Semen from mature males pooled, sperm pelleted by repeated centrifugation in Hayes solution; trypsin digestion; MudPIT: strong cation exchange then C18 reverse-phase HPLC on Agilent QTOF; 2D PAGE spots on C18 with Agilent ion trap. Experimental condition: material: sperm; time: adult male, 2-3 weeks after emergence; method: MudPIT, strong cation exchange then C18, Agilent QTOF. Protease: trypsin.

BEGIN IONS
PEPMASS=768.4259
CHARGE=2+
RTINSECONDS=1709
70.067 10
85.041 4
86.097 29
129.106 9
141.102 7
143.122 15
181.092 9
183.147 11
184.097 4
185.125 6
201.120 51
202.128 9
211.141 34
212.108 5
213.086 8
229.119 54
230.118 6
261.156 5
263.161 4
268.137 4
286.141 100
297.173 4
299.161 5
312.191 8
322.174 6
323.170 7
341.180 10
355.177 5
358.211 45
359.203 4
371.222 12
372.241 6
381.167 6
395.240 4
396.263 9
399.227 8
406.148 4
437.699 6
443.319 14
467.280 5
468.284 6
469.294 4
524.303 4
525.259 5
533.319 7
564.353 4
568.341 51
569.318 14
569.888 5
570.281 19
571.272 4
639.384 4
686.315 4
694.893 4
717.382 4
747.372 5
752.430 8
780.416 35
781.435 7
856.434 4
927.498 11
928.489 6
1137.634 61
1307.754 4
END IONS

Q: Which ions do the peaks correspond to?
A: [(70.067, "imm(P)"), (86.097, "imm(L/I)"), (129.106, "y1-18"), (183.147, "int LP-28"), (201.120, "a2"), (202.128, "a2 13C"), (211.141, "int LP"), (213.086, "int PD"), (229.119, "b2"), (261.156, "y2"), (268.137, "b3-18"), (286.141, "b3"), (341.180, "y3-17"), (358.211, "y3"), (399.227, "b4"), (568.341, "y5"), (569.318, "y10(2+)"), (780.416, "y7"), (927.498, "y8"), (928.489, "y8 13C"), (1137.634, "y10"), (1307.754, "y12")]

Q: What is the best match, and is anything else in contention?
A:
* DIGLPIFPDPLPNK, probability 99%

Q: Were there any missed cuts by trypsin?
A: The peptide contains none.

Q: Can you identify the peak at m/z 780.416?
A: m/z 780.416 is due to y7, that is, the last 7 residues (PDPLPNK), charge 1+.

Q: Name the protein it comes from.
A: 15-hydroxyprostaglandin dehydrogenase [NAD(+)] (100576781, A0A7M7IT45), residues 249 to 262.

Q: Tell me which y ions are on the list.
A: y2, y3, y5, y7, y8, y10 and y12.